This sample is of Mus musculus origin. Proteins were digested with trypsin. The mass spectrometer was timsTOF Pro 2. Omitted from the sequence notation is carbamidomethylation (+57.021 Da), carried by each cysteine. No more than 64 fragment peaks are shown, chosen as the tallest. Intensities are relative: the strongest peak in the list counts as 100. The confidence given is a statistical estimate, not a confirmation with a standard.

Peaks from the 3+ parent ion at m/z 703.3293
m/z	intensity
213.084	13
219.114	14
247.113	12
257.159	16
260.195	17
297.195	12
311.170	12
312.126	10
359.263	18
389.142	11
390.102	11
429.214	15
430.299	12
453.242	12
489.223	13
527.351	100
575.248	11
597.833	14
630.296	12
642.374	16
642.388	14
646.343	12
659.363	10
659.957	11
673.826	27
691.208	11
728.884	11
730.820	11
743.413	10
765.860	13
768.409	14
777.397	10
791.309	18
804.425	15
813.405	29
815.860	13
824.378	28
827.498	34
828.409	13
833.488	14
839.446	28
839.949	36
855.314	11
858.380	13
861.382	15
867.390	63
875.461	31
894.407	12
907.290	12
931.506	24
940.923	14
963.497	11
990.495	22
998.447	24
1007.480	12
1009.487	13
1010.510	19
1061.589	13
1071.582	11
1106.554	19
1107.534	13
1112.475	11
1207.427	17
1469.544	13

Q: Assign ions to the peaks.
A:
260.195 y2
359.263 y3
389.142 SWD internal
430.299 y4
527.351 y5
630.296 b6-H2O
642.388 y6
730.820 y13²⁺
791.309 b14²⁺
827.498 y8
858.380 y15-H2O²⁺
867.390 y15²⁺
940.923 y16²⁺
1071.582 y10

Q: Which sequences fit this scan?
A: LGGFSWDNCDEGKDPAVIK
P(correct): 99%
Alternative assignments: none close

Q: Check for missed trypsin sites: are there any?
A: Yes: after K13 (1 in all).

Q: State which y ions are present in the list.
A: y2, y3, y4, y5, y6, y8, y10, y13, y15 and y16.